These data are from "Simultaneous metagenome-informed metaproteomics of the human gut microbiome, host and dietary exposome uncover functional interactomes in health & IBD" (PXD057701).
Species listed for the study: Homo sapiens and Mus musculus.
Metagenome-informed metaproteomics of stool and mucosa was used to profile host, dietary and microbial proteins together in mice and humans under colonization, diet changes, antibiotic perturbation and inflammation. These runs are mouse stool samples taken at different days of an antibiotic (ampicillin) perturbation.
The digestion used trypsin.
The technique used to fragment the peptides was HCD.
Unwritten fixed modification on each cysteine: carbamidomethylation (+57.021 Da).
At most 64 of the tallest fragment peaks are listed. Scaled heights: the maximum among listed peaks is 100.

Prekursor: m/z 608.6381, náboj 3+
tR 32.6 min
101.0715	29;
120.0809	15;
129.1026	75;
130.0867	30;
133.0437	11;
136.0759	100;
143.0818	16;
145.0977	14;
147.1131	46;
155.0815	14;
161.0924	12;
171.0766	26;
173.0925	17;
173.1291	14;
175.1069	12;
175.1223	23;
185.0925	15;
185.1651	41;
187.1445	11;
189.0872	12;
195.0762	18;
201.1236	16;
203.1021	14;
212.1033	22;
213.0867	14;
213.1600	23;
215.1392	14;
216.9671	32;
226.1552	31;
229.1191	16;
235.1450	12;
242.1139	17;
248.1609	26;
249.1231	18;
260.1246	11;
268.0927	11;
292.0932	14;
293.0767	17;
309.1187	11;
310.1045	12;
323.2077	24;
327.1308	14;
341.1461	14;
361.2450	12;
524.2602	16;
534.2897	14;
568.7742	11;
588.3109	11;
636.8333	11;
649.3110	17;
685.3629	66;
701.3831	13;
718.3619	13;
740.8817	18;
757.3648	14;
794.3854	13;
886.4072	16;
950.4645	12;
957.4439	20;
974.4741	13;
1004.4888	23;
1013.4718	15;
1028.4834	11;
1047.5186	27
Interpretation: NPDQPPKPGMIDSATQK [near certain, 99%]
Calculated monoisotopic mass: 1822.8883 Da | Precursor mass error: +2.3 ppm | Explained intensity: 40% | Cleavages seen: 10 of 16 | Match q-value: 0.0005 | Protein match: Fibrinogen gamma chain (Fgg, Q8VCM7) | Measured neutral mass: 1822.892 Da | Specificity: one end was not made by the enzyme
Fragment ions: 147.1131 -> y1, 534.2897 -> y5, 649.3110 -> y6, 950.4645 -> y9, 1047.5186 -> y10, 524.2602 -> y10^2+, 588.3109 -> y11^2+, 636.8333 -> y12^2+, 685.3629 -> y13^2+, 212.1033 -> b2, 327.1308 -> b3, 129.1026 -> y1-18, 130.0867 -> y1-17, 740.8817 -> y14-17^2+, 195.0762 -> b2-17, 309.1187 -> b3-18, 310.1045 -> b3-17, 242.1139 -> int(SAT-18), 260.1246 -> int(SAT), 323.2077 -> int(PPK), 341.1461 -> int(PDQ), 101.0715 -> imm Q